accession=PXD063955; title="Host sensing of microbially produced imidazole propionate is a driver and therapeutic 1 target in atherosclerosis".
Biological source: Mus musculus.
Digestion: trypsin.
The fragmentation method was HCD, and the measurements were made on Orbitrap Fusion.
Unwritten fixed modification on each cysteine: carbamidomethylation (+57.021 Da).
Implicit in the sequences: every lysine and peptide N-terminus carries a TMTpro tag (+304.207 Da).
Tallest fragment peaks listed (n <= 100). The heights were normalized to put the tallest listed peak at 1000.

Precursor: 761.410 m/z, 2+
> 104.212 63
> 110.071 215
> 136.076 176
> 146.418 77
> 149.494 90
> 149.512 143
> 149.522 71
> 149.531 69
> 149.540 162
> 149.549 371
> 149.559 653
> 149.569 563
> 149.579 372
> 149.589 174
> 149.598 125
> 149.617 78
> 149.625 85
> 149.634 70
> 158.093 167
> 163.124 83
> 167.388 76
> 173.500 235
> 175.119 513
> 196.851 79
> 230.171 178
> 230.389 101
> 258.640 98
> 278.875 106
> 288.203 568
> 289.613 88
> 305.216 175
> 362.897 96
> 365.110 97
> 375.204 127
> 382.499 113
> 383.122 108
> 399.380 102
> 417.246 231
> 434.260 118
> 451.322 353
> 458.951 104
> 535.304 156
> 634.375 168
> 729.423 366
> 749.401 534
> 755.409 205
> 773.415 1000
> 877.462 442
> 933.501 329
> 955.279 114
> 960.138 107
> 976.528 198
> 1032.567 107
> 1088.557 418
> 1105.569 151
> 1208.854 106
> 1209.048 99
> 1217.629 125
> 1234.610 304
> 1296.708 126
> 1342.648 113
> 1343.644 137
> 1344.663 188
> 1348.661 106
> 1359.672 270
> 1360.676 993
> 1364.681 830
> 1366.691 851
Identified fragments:
m/z 175.119: y1 +R
m/z 288.203: y2 +L
m/z 417.246: y3 +E
m/z 773.415: y6 +QVE
m/z 1088.557: y9 +TVD
m/z 434.260: b1 +E
m/z 535.304: b2 +T
m/z 634.375: b3 +V
m/z 749.401: b4 +D
m/z 877.462: b5 +Q
m/z 976.528: b6 +V
m/z 1105.569: b7 +E
m/z 1234.610: b8 +E
m/z 158.093: y1-NH3
m/z 755.409: y6-H2O
m/z 305.216: whole tag
Proposed sequence: ETVDQVEELR
Chance of being right: 0.99
Modified residues: only the fixed ones; Molecular formula: C58[13C]7H109N15[15N]2O24; Calculated monoisotopic mass: 1520.8007 Da; Explained intensity: 33%; Protein's organism: Mus musculus; Neutral mass: 1520.805 Da; Residues the ladder does not order: none